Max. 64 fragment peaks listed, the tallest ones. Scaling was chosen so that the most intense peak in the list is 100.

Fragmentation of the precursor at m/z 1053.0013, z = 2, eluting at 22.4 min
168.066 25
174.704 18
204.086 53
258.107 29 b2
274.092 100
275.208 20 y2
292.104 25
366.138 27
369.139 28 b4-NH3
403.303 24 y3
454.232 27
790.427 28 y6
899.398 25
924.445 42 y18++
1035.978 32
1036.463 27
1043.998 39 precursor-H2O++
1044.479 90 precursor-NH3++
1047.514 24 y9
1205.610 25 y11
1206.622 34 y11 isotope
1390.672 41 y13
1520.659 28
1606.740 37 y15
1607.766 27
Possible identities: {"QEAGISEGQGTAGEEEEKKK": "90%"}
Mods: none | Monoisotopic mass: 2103.9920 Da | Mass error: -1.9 ppm | Explained intensity: 53% | Backbone bonds with an ion: 8 of 19 | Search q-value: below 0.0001 | Protein: Density-regulated protein (DENR, O43583) | Protein positions: 76-95 | Species: Homo sapiens

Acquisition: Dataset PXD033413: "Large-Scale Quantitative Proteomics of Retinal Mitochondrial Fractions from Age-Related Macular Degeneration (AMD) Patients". Sample origin: Homo sapiens. Sample details: material: retinal pigment epithelium, organelle-enriched fraction; clinical group: early AMD (Minnesota Grading System stage 2). The digesting enzyme was trypsin. What were the spectra measured on? Orbitrap Fusion Lumos.